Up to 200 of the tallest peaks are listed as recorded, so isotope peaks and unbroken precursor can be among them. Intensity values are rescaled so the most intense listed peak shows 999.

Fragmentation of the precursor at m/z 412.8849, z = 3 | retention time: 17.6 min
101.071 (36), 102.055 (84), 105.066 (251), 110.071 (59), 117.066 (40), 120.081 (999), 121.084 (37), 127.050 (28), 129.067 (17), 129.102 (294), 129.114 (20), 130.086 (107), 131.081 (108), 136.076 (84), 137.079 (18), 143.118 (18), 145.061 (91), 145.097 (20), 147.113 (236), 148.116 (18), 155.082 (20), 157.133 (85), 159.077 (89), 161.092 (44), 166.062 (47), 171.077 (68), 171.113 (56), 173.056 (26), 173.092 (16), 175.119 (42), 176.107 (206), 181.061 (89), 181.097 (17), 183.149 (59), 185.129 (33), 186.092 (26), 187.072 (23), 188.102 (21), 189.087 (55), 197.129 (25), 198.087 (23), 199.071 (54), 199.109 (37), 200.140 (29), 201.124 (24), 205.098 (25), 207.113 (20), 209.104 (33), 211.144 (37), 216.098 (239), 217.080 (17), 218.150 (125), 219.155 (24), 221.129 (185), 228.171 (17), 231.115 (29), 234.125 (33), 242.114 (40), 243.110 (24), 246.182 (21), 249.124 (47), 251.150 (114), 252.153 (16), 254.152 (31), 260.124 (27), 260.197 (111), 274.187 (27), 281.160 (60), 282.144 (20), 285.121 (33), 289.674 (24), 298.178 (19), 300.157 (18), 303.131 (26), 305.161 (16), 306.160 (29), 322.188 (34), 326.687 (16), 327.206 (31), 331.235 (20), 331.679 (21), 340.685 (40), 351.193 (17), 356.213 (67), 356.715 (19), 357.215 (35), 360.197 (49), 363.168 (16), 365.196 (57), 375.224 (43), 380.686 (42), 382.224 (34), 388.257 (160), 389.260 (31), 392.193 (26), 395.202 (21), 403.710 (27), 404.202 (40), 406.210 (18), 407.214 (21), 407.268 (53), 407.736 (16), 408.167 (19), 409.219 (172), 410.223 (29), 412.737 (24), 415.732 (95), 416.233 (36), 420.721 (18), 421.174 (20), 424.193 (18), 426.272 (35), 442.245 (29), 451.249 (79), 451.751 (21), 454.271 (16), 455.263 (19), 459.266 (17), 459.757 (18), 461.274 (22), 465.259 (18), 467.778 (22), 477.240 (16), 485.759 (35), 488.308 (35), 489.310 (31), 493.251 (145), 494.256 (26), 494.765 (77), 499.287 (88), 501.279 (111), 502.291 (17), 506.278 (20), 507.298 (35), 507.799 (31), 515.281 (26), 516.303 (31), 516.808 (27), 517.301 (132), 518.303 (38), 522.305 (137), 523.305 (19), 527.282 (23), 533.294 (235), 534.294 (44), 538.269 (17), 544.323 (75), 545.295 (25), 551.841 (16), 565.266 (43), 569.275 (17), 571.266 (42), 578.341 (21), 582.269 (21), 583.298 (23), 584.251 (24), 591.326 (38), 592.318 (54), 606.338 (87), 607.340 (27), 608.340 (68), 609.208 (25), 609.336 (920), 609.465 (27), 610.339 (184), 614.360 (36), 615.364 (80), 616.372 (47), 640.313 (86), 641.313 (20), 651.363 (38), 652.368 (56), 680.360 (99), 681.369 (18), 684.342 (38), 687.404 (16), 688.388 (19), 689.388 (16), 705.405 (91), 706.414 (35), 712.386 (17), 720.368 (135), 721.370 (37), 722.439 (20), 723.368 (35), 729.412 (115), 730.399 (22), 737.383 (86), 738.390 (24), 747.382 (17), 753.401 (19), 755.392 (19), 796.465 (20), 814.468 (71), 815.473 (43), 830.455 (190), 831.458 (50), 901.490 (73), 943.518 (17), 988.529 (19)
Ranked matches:
  FTSATNAHFIK: 0.99
Modified residues: none | Theoretical neutral mass: 1235.6299 Da | Precursor error: +2.4 ppm | Cleavages seen: 10 of 10 | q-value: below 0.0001 | From protein: Peptidase M1 membrane alanine aminopeptidase (Celly_2536, F0RIK9) | Organism: Cellulophaga lytica | Order not shown by the fragments: none
Assignments: y1 147.113 | y2 260.197 | y3 407.268 | y4 544.323 | y5 615.364 | y6 729.412 | y7 830.455 | y7 2+ 415.732 | y8 901.490 | y8 2+ 451.249 | y9 988.529 | y9 2+ 494.765 | y10 2+ 545.295 | b2 249.124 | y1-H2O 129.102 | y1-NH3 130.086 | y6-NH3 712.386 | y8-H2O 2+ 442.245 | y9-H2O 2+ 485.759 | b2-H2O 231.115 | a2 221.129 | precursor-NH3 3+ 407.214 | int TSA-H2O 242.114 | int TSA 260.124 | int TNAH 424.193 | H immonium 110.071 | F immonium 120.081 | F immonium isotope 121.084 | y1 isotope 148.116 | y7 2+ isotope 416.233 | y8 2+ isotope 451.751 | y7 isotope 831.458
Probably co-isolated: IHNQIVKPTVEGLAK, charge 4, m/z 412.50; its peaks: y2 218.150 | b2 251.150 | y3 331.235 | b3 365.196 | y4 388.257 | b4 493.251 | y5 517.301 | b5 606.338 | y6 616.372 | b6 705.405 | y8 814.468

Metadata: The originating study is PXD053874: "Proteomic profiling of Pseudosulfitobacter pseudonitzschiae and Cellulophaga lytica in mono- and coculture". Species listed for the study: Cellulophaga lytica and Pseudosulfitobacter pseudonitzschiae. Recorded for this sample: material: cells from agar colonies; medium: RMAR agar (1.2% agar). The digest was prepared with trypsin. Acquisition: HCD on Orbitrap Exploris 480.